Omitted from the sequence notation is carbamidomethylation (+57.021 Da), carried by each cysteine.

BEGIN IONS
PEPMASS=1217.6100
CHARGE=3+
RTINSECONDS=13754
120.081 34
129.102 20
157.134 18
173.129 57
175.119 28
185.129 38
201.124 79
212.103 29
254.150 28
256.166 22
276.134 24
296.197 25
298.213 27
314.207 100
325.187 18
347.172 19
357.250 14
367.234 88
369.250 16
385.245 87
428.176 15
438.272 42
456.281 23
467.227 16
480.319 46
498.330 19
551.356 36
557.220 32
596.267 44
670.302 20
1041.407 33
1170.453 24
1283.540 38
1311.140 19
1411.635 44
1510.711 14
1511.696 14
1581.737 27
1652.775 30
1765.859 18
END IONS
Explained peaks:
175.119,y1 +R
467.227,y3 +YE
596.267,y4 +E
1041.407,y8
1170.453,y9 +E
1283.540,y10 +L
1411.635,y11 +K
1510.711,y12 +V
1581.737,y13 +A
1652.775,y14 +A
1765.859,y15 +L
201.124,b2 +SI
314.207,b3 +L
385.245,b4 +A
498.330,b5 +L
296.197,b3-H2O
367.234,b4-H2O
480.319,b5-H2O
551.356,b6-H2O
173.129,a2
357.250,a4
157.134,int. LA-CO
185.129,int. LA
212.103,int. NP
256.166,int. ALA
276.134,int. FQ
298.213,int. ILA
347.172,int. AFQ
369.250,int. LALA
428.176,int. PNSE
557.220,int. PNSEE
670.302,int. PNSEEI
120.081,Imm-F
Sequence: SILALAFQANPNSEEIWLAAVKLESENDEYER with an M+1 precursor
ID confidence: highly likely
Also possible: none found
Chemical formula: C162H249N41O55
Monoisotopic mass: 3648.7948 Da
Precursor neutral mass: 3649.808 Da (M+1 peak)
Residues the ladder does not order: S1-I2, A6-W17, S25-D28, Y30-E31

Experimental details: The origin of the sample is Homo sapiens. Recorded for this sample: material: peripheral blood mononuclear cells; treatment: inflammatory stimulation; extract: nuclear proteins; method: Q Exactive LC-MS/MS. Enzyme used for proteolysis: trypsin. The experiment used HCD for fragmentation.